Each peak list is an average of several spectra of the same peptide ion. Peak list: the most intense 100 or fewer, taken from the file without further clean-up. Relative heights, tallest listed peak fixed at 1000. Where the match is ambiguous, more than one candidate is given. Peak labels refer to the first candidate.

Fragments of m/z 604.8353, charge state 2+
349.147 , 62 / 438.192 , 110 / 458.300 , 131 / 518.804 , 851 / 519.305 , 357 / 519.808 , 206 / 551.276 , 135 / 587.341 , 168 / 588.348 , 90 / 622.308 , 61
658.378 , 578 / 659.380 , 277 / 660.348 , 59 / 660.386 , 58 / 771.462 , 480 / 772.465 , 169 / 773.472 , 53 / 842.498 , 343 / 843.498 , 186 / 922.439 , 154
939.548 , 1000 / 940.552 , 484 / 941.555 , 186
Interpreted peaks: b4-H2O = 349.15 | b5 = 438.19 | y4 = 458.30 | y10 2+ = 518.80 | y10 2+ M+1 = 519.31 | y10 2+ M+2 = 519.81 | b6 = 551.28 | y5 = 587.34 | y5 M+1 = 588.35 | b7 = 622.31 | y6 = 658.38 | y6 M+1 = 659.38 | y6 M+2 = 660.39 | y7 = 771.46 | y7 M+1 = 772.47 | y7 M+2 = 773.47 | y8 = 842.50 | y8 M+1 = 843.50 | y9 = 939.55 | y9 M+1 = 940.55 | y9 M+2 = 941.56
Candidate peptides: {"DGPPALAELLGR": "99%"}
Formula: C53H89N15O17
Theoretical neutral mass: 1207.6561 Da
Intensity explained: 97%

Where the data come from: In terms of species, the sample is from Zea mays. The data were collected using CID fragmentation.